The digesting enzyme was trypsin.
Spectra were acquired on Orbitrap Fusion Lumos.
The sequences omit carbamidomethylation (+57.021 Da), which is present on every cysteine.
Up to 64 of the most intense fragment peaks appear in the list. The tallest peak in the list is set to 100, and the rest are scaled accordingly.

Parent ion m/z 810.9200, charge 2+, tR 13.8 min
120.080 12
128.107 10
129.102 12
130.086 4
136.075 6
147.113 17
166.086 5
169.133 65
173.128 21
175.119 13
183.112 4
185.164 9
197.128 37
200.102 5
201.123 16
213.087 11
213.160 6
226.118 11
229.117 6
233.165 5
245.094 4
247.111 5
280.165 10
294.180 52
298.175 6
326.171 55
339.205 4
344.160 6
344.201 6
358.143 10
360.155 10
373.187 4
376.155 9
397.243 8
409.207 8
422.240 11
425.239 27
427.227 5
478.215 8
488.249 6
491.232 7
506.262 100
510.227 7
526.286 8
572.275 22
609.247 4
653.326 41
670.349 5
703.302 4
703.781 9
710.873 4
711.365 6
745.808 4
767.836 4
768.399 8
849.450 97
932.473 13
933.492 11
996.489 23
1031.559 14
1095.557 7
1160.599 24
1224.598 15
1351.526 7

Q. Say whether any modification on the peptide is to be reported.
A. Yes; oxidation on M7.

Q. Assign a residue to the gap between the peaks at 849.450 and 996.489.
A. The two peaks differ by 147.039; this matches methionine (M) with oxidation, residue mass 147.035.

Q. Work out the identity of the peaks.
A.
- 147.113: y1
- 294.180: y2
- 409.207: y3
- 506.262: y4
- 653.326: y5
- 849.450: y7
- 996.489: y8
- 1095.557: y9
- 1224.598: y10
- 710.873: y12^2
- 201.123: b2
- 298.175: b3
- 397.243: b4
- 526.286: b5
- 129.102: y1-18
- 130.086: y1-17
- 488.249: y4-18
- 1031.559: y9-64
- 1160.599: y10-64
- 183.112: b2-18
- 280.165: b3-18
- 173.128: a2
- 169.133: int. PV-28
- 197.128: int. PV
- 213.087: int. PD
- 229.117: int. VE
- 245.094: int. M(+15.99)P
- 247.111: int. VM(+15.99)
- 326.171: int. PVE
- 358.143: int. EVM(+15.99)-18
- 360.155: int. FPD
- 376.155: int. EVM(+15.99)
- 425.239: int. PVEV
- 491.232: int. M(+15.99)PVF
- 572.275: int. PVEVM(+15.99)
- 120.080: F immonium

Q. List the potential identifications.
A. VTPVEVM(+15.99)PVFPDFK, 0.99

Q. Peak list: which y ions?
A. y1, y2, y3, y4, y5, y7, y8, y9, y10 and y12.

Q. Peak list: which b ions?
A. b2, b3, b4 and b5.